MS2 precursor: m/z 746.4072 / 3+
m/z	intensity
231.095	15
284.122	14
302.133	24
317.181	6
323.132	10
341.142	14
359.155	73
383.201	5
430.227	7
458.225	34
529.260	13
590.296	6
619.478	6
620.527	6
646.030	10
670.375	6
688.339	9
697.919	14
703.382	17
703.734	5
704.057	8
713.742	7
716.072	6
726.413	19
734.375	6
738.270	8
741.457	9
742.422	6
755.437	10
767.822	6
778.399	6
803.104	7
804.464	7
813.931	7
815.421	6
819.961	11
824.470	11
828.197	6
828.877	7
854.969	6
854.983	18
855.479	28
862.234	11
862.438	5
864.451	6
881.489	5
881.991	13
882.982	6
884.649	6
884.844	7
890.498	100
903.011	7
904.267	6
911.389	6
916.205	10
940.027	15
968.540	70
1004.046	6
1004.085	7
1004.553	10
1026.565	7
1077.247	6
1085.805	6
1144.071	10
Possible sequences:
- [Acetyl]-STAGVAAQDIRVPLKTGFLHN	confident, 99%
Modified residues: acetylation on the N-terminus; Matched intensity: 63%; Protein: ERBB receptor feedback inhibitor 1 (Errfi1, Q99JZ7); Protein positions: 2-22; Species: Mus musculus
What each peak is: 231.095 = b2, 284.122 = b3-H2O, 302.133 = b3, 341.142 = b4-H2O, 359.155 = b4, 383.201 = y3, 430.227 = a5, 458.225 = b5, 529.260 = b6, 646.030 = y18³⁺, 688.339 = y6, 697.919 = y12²⁺, 755.437 = y13²⁺, 854.983 = y15²⁺, 855.479 = y15²⁺ isotope, 881.489 = y16-H2O²⁺, 881.991 = y16-NH3²⁺, 890.498 = y16²⁺, 940.027 = y17²⁺, 968.540 = y18²⁺, 1004.046 = y19²⁺, 1004.553 = y19²⁺ isotope, 1026.565 = y9

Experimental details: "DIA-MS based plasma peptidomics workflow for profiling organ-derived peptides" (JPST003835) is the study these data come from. Source species: Mus musculus. Protease treatment was omitted before the peptides were measured. The experiment used timsTOF HT as its mass spectrometer.